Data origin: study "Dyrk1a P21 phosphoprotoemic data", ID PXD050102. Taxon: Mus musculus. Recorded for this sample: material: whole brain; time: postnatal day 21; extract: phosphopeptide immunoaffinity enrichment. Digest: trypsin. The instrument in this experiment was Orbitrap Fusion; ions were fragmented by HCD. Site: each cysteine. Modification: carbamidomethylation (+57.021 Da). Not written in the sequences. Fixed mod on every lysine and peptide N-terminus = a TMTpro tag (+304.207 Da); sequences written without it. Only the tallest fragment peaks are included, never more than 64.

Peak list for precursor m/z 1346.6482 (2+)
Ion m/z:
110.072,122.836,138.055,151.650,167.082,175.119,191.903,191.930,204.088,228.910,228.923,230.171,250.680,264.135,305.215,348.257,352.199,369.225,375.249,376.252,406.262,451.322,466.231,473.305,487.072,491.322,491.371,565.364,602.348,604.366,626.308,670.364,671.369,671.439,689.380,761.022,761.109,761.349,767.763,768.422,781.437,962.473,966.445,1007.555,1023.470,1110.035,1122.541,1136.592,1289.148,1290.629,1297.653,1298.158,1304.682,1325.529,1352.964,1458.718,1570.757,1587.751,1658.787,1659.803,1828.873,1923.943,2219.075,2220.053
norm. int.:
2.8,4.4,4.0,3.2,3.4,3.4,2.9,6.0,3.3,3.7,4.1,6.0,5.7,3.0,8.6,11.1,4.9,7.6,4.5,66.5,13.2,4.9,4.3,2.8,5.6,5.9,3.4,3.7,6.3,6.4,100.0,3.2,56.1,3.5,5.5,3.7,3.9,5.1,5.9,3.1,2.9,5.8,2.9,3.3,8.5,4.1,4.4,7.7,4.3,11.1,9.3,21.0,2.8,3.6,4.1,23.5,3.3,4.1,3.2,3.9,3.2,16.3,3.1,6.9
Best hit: APES[Phospho]PPAAEPAPAVGPAGDPCPPR (high)
Formula: C108[13C]7H180N29[15N]2O39PS | Theoretical neutral mass: 2691.2689 Da | Error: +4.8 ppm | Intensity explained: 73% | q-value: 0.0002 | Source protein: Polymerase (RNA) II (DNA directed) polypeptide M (Polr2m, A0A3B2WBC6) | Position in protein: 7-30 | Species: Mus musculus | Measured neutral mass: 2691.282 Da | Order not fixed by the main ion series: P5-A7, P10-A11, P12-A13, P16-D19, P20-C21
Annotated peaks: 175.12 y1, 305.22 tag ion, 348.26 a1, 352.20 y3-NH3, 369.23 y3, 376.25 b1, 466.23 internal-PPAAE, 473.31 b2, 602.35 b3, 626.31 y5, 671.37 b4-H3PO4, 768.42 b5-H3PO4, 962.47 y20++, 966.45 y9, 1007.56 b8-H3PO4, 1023.47 y10, 1110.04 y23-H3PO4++, 1122.54 y11, 1136.59 b9-H3PO4, 1290.63 y13, 1297.65 precursor-H3PO4++, 1298.16 precursor-H3PO4++ iso1, 1304.68 b11-H3PO4, 1458.72 y15, 1570.76 b13, 1587.75 y16, 1658.79 y17, 1659.80 y17 iso1, 1923.94 y20, 2219.08 y23-H3PO4